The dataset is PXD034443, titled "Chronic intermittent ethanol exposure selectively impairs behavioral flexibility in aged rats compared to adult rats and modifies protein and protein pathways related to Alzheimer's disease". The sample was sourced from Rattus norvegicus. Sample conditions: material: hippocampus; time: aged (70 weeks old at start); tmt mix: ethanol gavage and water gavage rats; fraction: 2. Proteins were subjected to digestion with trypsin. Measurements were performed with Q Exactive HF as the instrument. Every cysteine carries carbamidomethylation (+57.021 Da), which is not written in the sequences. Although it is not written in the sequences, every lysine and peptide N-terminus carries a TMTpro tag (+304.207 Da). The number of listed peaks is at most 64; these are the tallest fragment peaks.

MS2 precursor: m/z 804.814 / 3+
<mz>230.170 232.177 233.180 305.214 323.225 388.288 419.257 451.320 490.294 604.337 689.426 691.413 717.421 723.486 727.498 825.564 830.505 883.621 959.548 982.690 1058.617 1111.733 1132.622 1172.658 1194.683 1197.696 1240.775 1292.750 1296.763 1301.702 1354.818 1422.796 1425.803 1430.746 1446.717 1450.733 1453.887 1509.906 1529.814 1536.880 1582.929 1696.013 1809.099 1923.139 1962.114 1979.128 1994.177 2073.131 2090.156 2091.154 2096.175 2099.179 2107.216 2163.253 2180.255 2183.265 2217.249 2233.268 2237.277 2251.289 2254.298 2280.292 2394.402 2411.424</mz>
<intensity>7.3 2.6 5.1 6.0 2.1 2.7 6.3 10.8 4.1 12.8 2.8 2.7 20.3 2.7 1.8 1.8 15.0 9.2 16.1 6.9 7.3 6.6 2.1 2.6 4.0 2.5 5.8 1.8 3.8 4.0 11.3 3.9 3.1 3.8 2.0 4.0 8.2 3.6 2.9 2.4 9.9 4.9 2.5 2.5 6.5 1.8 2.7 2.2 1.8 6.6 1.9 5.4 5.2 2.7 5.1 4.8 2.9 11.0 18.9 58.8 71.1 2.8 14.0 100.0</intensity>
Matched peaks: y1 +K at 451.320, y2 +K at 883.621, y3 +V at 982.690, y4 +E at 1111.733, y5 +E at 1240.775, y6 +N at 1354.818, y7 +V at 1453.887, y8 +E at 1582.929, y9 +I at 1696.013, y10 +L at 1809.099, y11 +N at 1923.139, y12 +A at 1994.177, b1 +N at 419.257, b2 +A at 490.294, b3 +N at 604.337, b4 +L at 717.421, b5 +I at 830.505, b6 +E at 959.548, b7 +V at 1058.617, b8 +N at 1172.658, b9 +E at 1301.702, b10 +E at 1430.746, b11 +V at 1529.814, b12 +K at 1962.114, a4 at 689.426, cleaved tag at 305.214
Rank 1: NANLIEVNEEVKK
Match confidence: 99%
Modifications: only the fixed ones; Calculated mass: 2411.4206 Da; Explained intensity: 34%; Backbone bonds with an ion: 12 of 12; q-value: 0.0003; Measured neutral mass: 2411.420 Da; Order taken from the database: none